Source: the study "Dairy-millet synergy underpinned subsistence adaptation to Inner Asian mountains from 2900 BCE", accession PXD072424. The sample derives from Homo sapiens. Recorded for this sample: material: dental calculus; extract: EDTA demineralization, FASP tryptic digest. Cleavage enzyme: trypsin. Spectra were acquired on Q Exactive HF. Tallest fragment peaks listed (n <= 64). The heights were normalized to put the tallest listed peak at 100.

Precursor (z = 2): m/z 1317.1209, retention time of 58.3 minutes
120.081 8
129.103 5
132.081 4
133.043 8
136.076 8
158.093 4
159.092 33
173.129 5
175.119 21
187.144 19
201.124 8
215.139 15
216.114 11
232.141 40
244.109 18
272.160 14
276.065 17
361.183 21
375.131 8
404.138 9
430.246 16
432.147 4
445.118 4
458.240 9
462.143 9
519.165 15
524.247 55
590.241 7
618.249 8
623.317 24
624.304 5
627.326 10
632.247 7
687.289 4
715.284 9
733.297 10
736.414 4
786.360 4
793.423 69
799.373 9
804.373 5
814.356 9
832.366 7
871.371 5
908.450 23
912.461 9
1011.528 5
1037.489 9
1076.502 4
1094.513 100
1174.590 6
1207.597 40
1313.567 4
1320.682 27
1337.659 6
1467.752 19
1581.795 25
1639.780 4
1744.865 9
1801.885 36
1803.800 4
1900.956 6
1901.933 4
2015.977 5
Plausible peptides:
1. TLGWC(+57.02)DVGYNFLIGEDGLVYEGR, 99%
Mods: carbamidomethylation on C5; Chemical formula: C119H173N29O37S; Calculated monoisotopic mass: 2632.2268 Da; Mass error: +0.2 ppm; Bonds covered: 20 of 22; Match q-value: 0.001; Taxon: Homo sapiens; Neutral mass: 2632.227 Da; Residues the ladder does not order: T1-L2, G17-L18
Annotation: y10 = 1094.513 | y7 = 793.423 | y4 = 524.247 | y2 = 232.141 | y11 = 1207.597 | y16 = 1801.885 | W immonium = 159.092 | y12 = 1320.682 | y14 = 1581.795 | y5 = 623.317 | y8 = 908.450 | y3 = 361.183 | y1 = 175.119 | y13 = 1467.752 | a2 = 187.144 | internal GW = 244.109 | internal C(+57.02)D = 276.065 | a4 = 430.246 | internal GWC(+57.02)D = 519.165 | b2 = 215.139 | b3 = 272.160 | internal GW-CO = 216.114 | b6 = 733.297 | y15 = 1744.865 | b4 = 458.240 | b7-H2O = 814.356 | internal GWC(+57.02) = 404.138 | b6-H2O = 715.284 | y9 = 1037.489 | internal WC(+57.02)D = 462.143 | Y immonium = 136.076 | internal C(+57.02)DV = 375.131 | C(cam) immonium = 133.043 | F immonium = 120.081 | b7 = 832.366 | y17 = 1900.956 | b8-H2O = 871.371 | y18 = 2015.977 | a7 = 804.373 | y10-H2O = 1076.502 | b11 = 1313.567 | y1-NH3 = 158.093